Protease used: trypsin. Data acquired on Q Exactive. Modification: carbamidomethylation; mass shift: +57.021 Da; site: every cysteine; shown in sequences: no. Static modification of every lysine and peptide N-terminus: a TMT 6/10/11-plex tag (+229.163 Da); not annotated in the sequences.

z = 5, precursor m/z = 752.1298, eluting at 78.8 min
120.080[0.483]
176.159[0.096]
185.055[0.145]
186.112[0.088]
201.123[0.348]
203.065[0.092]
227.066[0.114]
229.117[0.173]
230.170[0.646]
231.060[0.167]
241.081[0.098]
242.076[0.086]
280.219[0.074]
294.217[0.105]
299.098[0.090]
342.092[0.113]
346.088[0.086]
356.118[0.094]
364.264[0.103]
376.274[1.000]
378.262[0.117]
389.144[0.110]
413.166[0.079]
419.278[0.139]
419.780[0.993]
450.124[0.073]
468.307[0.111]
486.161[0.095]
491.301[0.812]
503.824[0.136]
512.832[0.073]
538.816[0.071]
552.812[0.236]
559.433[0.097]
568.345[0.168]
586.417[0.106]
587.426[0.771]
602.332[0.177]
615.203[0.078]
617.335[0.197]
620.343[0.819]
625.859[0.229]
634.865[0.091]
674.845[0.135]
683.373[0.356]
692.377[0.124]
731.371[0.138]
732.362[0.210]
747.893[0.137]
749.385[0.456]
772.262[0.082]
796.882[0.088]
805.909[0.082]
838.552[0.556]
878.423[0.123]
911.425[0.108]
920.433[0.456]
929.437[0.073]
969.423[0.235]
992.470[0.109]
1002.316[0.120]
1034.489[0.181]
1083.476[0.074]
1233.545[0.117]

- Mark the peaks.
  120.08 (immonium F); 201.12 (DI-CO internal); 203.07 (DD-CO internal); 229.12 (DI internal); 230.17 (cleaved tag); 231.06 (DD internal); 294.22 (b1(2+)); 346.09 (DDD internal); 376.27 (y1); 378.26 (b3(2+)); 413.17 (PAED internal); 419.78 (b4-H3PO4(2+)); 468.31 (b5-H3PO4(2+)); 491.30 (y2); 503.82 (b6-H3PO4(2+)); 552.81 (b6(2+)); 559.43 (a1); 568.35 (b7-H3PO4(2+)); 587.43 (b1); 602.33 (y3-H2O); 617.34 (b7(2+)); 620.34 (y3); 625.86 (b8-H3PO4(2+)); 674.85 (b8(2+)); 683.37 (b9-H3PO4(2+)); 731.37 (y4-H2O); 732.36 (b9(2+)); 747.89 (b10-H3PO4(2+)); 749.39 (y4); 796.88 (b10(2+)); 838.55 (b4-H3PO4); 878.42 (y5); 920.43 (b13-H3PO4(2+)); 969.42 (b13(2+)); 992.47 (y6); 1034.49 (b15-H3PO4(2+)); 1083.48 (b15(2+)); 1233.55 (y9-H3PO4)

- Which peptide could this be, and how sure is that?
  #1 KPAT(ph)PAEDDEDDDIDLFGS(ph)DNEEEDK [confident, 99%]